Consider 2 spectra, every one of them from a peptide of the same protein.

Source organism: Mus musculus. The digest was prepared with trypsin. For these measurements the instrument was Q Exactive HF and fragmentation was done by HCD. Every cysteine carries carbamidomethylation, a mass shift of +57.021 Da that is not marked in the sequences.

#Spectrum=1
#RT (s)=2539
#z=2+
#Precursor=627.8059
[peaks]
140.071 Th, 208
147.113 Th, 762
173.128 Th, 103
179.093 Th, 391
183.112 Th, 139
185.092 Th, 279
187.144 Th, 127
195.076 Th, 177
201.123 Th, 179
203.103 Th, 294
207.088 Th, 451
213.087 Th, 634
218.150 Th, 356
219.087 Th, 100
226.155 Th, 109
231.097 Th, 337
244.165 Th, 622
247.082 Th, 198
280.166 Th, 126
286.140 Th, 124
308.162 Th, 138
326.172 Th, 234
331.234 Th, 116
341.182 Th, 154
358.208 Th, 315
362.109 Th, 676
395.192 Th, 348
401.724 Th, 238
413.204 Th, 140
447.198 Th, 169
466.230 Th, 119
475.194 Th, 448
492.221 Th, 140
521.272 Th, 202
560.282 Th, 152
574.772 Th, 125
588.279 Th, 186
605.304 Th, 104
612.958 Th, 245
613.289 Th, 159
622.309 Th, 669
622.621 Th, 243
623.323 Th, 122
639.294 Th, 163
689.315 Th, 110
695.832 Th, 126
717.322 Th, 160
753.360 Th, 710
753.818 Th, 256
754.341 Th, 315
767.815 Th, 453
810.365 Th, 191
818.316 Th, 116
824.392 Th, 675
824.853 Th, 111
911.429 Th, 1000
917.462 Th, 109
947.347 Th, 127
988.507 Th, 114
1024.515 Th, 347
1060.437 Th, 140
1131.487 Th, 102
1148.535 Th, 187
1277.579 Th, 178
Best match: ETLSAMTYNPK (very strong)
Assignments:
y1	147.113
internal LS-CO	173.128
internal LS-H2O	183.112
internal LS	201.123
a2	203.103
b2-H2O	213.087
y2-H2O	226.155
b2	231.097
y2	244.165
b3-H2O	326.172
y3-NH3	341.182
y3	358.208
b4-H2O	413.204
y4	521.272
y6	753.360
y7	824.392
y8	911.429
y9	1024.515

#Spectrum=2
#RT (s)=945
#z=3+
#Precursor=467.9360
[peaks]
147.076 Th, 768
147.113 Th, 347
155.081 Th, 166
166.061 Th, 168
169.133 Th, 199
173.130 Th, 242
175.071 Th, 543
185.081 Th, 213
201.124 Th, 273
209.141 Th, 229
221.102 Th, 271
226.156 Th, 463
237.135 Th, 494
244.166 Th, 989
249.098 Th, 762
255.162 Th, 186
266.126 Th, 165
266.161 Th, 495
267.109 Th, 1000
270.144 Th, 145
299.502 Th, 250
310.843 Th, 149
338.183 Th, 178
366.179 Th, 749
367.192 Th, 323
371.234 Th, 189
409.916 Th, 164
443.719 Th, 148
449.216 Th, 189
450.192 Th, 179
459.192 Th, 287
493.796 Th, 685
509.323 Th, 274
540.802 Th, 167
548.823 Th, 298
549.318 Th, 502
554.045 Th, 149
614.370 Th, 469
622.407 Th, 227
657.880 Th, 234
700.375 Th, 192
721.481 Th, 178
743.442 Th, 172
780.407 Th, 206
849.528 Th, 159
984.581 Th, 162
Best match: SSLQHQVIHKPK (very strong)
Assignments:
a2	147.076
y1	147.113
b2	175.071
y2-H2O	226.156
y2	244.166
y4^2+	255.162
b3-H2O	270.144
y10^3+	409.916
y8^2+	493.796
y4	509.323
y9-NH3^2+	549.318
y10^2+	614.370
y5	622.407
y11^2+	657.880
y6	721.481
b7	780.407
y7	849.528

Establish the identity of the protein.
Multimerin-1 (Mmrn1, B2RPV6).

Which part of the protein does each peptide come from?
SSLQHQVIHKPK (641-652), ETLSAMTYNPK (733-743).

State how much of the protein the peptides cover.
23 of its 1210 residues (2%).